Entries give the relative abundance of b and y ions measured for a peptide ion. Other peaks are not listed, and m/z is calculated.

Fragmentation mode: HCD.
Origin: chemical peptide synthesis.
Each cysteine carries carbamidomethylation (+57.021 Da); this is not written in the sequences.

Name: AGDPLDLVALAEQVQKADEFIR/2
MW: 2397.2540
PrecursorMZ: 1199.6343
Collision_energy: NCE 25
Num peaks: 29
175.119 95 y1
288.203 20 y2
435.271 64 y3
454.230 30 b5
564.314 228 y4
569.257 75 b6
679.341 57 y5
682.341 162 b7
750.378 138 y6
781.409 338 b8
852.446 176 b9
878.473 100 y7
915.510 232 y16^2+
965.530 219 b10
973.023 84 y17^2+
1006.532 169 y8
1036.567 114 b11
1078.092 999 y19^2+
1105.600 109 y9
1135.605 59 y20^2+
1165.610 73 b12
1233.659 130 y10
1293.668 28 b13
1362.701 174 y11
1392.737 66 b14
1433.738 283 y12
1546.822 126 y13
1617.859 217 y14
1716.928 74 y15

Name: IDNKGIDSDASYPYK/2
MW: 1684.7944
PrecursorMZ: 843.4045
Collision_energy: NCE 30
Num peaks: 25
147.113 144 y1
229.118 110 b2
310.176 128 y2
343.161 98 b3
407.229 999 y3
471.256 75 b4
528.278 152 b5
570.292 144 y4
641.362 94 b6
657.324 67 y5
672.328 137 y12^2+
728.361 146 y6
729.349 315 y13^2+
756.389 80 b7
786.862 124 y14^2+
843.388 699 y7
930.420 157 y8
958.448 53 b9
1045.447 268 y9
1116.517 37 b11
1158.531 93 y10
1215.553 512 y11
1279.580 82 b12
1343.648 27 y12
1457.691 11 y13

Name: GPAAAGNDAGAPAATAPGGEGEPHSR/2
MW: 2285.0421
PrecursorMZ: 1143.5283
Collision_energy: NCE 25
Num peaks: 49
155.081 15 b2
175.119 76 y1
226.119 28 b3
262.151 89 y2
297.156 50 b4
368.193 86 b5
399.210 15 y3
425.214 35 b6
496.263 428 y4
539.257 34 b7
625.305 14 y5
654.284 277 b8
682.327 163 y6
717.342 21 y15^2+
725.321 101 b9
782.343 75 b10
811.369 19 y7
816.890 12 y18^2+
853.380 502 b11
868.391 25 y8
925.412 31 y9
931.425 34 y20^2+
950.433 21 b12
959.936 108 y21^2+
995.454 122 y22^2+
1021.470 136 b13
1022.465 999 y10
1030.973 141 y23^2+
1066.491 75 y24^2+
1092.507 107 b14
1093.502 379 y11
1115.018 18 y25^2+
1193.555 112 b15
1194.550 313 y12
1264.592 346 b16
1265.587 382 y13
1336.624 33 y14
1361.644 9 b17
1418.666 17 b18
1433.677 935 y15
1504.714 77 y16
1561.735 188 y17
1604.730 44 b20
1632.772 187 y18
1661.751 18 b21
1747.799 52 y19
1790.794 124 b22
1861.842 18 y20
1918.864 46 y21

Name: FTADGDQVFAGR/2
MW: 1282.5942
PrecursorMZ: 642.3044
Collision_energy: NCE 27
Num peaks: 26
175.119 49 y1
232.140 190 y2
249.123 499 b2
303.178 263 y3
320.160 18 b3
339.190 10 y6^2+
396.704 3 y7^2+
425.214 6 y8^2+
435.187 125 b4
450.246 608 y4
482.728 27 y9^2+
492.209 18 b5
518.246 104 y10^2+
549.314 306 y5
568.770 95 y11^2+
607.236 40 b6
677.373 318 y6
735.294 25 b7
792.400 149 y7
834.363 27 b8
849.421 531 y8
964.448 622 y9
981.431 6 b9
1035.485 999 y10
1052.468 3 b10
1136.533 149 y11

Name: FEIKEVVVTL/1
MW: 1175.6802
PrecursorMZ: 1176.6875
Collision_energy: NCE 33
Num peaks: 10
233.150 22 y2
277.118 999 b2
390.202 340 b3
518.297 243 b4
647.340 969 b5
746.408 967 b6
787.492 36 y7
845.477 539 b7
944.545 144 b8
1045.593 56 b9

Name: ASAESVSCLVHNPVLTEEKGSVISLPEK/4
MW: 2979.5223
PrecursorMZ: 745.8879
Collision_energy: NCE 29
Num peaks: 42
147.113 82 y1
159.076 374 b2
187.108 48 y3^2+
230.114 68 b3
276.155 20 y2
359.156 147 b4
373.208 535 y3
446.188 48 b5
486.292 29 y4
529.316 74 y10^2+
545.257 22 b6
573.324 89 y5
593.838 55 y11^2+
659.693 88 y18^3+
686.408 66 y6
692.716 31 y19^3+
708.883 91 y13^2+
730.411 56 y20^3+
765.425 134 y14^2+
783.754 136 y21^3+
785.477 17 y7
812.765 657 y22^3+
832.420 24 b24^3+
845.788 321 y23^3+
863.485 139 y16^2+
870.114 21 b25^3+
872.509 41 y8
874.798 999 y24^3+
917.813 446 y25^3+
920.507 132 y17^2+
929.530 209 y9
941.492 507 y26^3+
970.502 121 y27^3+
989.036 195 y18^2+
1026.507 35 b19^2+
1038.570 73 y19^2+
1057.625 41 y10
1095.112 31 y20^2+
1186.668 41 y11
1218.644 52 y22^2+
1416.758 20 y13
1529.842 21 y14

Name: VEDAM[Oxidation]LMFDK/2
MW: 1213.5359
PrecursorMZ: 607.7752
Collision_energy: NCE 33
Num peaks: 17
147.113 367 y1
229.118 999 b2
262.140 347 y2
344.145 347 b3
400.688 41 y6^2+
409.208 687 y3
415.182 54 b4
436.206 27 y7^2+
540.249 513 y4
562.218 33 b5
653.333 430 y5
675.302 26 b6
800.368 245 y6
806.342 18 b7
871.405 281 y7
986.432 976 y8
1115.475 343 y9